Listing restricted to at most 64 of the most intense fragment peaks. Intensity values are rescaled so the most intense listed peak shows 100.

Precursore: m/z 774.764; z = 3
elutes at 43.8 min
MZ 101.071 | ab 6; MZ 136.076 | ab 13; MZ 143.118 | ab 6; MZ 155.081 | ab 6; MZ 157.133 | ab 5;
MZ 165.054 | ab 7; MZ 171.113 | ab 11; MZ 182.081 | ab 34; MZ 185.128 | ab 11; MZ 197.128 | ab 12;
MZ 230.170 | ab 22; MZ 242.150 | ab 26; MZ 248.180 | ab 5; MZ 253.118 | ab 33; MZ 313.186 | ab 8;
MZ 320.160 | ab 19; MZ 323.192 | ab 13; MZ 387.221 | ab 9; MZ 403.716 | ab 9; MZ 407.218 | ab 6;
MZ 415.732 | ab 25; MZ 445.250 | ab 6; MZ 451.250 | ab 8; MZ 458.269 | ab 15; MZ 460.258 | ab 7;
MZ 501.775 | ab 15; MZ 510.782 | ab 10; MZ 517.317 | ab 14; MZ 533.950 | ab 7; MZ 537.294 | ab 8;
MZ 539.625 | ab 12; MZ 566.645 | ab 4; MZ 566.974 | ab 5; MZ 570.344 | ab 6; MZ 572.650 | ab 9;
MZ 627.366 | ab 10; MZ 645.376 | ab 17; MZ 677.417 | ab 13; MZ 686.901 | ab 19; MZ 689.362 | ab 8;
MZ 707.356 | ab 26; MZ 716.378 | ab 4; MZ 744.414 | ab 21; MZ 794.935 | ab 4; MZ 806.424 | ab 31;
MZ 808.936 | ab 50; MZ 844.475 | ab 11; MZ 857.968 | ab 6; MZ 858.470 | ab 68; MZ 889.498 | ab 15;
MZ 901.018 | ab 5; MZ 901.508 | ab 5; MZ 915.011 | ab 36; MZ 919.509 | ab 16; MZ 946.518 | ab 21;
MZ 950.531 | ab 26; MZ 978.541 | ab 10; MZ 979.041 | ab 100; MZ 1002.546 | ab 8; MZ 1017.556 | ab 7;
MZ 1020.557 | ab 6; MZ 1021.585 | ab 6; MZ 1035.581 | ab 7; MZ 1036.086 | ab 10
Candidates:
#1 [TMT6plex]-SSLQQGANK[TMT6plex]DEVLAGLAY | 0.99
Mods: a TMT 6/10/11-plex tag on the N-terminus and a TMT 6/10/11-plex tag on K9; Chemical formula: C96[13C]8H170N24[15N]2O33; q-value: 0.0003; Source protein: CoA protein activase (DQK91_20115, A0A6P1ZAP5); Location: 504-521; Organism: Oceanidesulfovibrio marinus
Ion assignments: 101.071 [Imm-Q], 136.076 [Imm-Y], 143.118 [internal GL-CO], 157.133 [internal LA-CO], 171.113 [internal GL], 182.081 [y1], 185.128 [internal LA], 230.170 [cleaved tag], 242.150 [internal LQ], 253.118 [y2], 313.186 [internal AGLA], 517.317 [b3], 627.366 [b4-H2O], 645.376 [b4], 686.901 [b9++], 716.378 [internal NK[TMT6plex]DE], 744.414 [b10++], 808.936 [b11++], 858.470 [b12++], 915.011 [b13++], 950.531 [b14++], 979.041 [b15++], 1035.581 [b16++], 1036.086 [b16++ isotope]

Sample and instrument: The sample was obtained from Oceanidesulfovibrio marinus. Sample conditions: run type: fraction series; strain: CS1; material: cells. Proteolysis was carried out with trypsin. Run on Q Exactive Plus, fragmented with HCD.